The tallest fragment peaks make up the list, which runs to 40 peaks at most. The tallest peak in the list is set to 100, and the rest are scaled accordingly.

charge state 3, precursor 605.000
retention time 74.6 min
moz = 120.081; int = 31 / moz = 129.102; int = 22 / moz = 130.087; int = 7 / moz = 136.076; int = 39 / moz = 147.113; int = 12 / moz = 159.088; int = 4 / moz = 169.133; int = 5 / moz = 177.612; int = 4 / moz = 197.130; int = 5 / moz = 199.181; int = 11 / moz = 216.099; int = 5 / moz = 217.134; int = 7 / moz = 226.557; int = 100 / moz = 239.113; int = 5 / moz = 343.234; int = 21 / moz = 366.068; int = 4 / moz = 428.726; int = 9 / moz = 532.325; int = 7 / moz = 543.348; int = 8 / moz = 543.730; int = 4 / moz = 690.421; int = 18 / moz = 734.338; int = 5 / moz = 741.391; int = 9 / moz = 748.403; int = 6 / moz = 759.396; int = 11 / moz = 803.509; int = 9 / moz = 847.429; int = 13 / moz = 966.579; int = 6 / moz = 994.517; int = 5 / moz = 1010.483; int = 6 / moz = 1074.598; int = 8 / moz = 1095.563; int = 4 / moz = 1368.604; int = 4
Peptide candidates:
#1 IKSM[+15.9949]EEIYLFSLPVK	99%
Mods: oxidation on M4
Chemical formula: C85H137N17O24S
Calculated mass: 1811.9743 Da
Cleavages seen: 7 of 14
Order not fixed by the main ion series: I1-E6, S11-L12, P13-V14
Assigned peaks:
147.113: y1
343.234: y3
543.348: y5
690.421: y6
803.509: y7
966.579: y8
734.338: b6
847.429: b7
1010.483: b8
129.102: y1-H2O
130.087: y1-NH3
169.133: int. PV-CO
197.130: int. PV
120.081: F immonium
136.076: Y immonium

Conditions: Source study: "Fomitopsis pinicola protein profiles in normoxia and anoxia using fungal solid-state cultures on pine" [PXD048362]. Species sampled: Fomitopsis pinicola. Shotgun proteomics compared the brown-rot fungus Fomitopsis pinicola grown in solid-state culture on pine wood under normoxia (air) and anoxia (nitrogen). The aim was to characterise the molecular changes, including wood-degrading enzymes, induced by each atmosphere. The sample was digested using trypsin. Data acquired on Orbitrap Exploris 480.